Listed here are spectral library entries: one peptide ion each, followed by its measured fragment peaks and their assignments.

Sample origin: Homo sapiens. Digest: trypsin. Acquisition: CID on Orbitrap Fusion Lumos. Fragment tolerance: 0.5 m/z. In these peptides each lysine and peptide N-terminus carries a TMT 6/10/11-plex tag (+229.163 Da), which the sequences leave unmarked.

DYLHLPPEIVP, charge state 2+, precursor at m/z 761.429
324.1 : 1
437.0 : 3
508.1 : 1
536.2 : 10 <y5-H2O>
537.3 : 2 <y5-H2O isotope>
597.8 : 4 <b8++>
621.2 : 3 <b3>
640.3 : 5
649.2 : 2
651.3 : 15 <y6>
652.2 : 3 <y6 isotope>
654.4 : 32 <b9++>
689.9 : 7
695.0 : 1
700.6 : 1
701.4 : 1
703.3 : 5
703.9 : 100 <b10++>
705.1 : 2
707.2 : 1
712.8 : 1
717.1 : 1
725.2 : 2
730.2 : 2 <a4>
731.4 : 2
738.2 : 1
740.8 : 1
743.2 : 5
744.4 : 2
748.6 : 2
749.5 : 2
752.2 : 2
753.0 : 1
871.4 : 23 <b5>
872.4 : 7 <b5 isotope>
1307.4 : 1
Match probability: 99%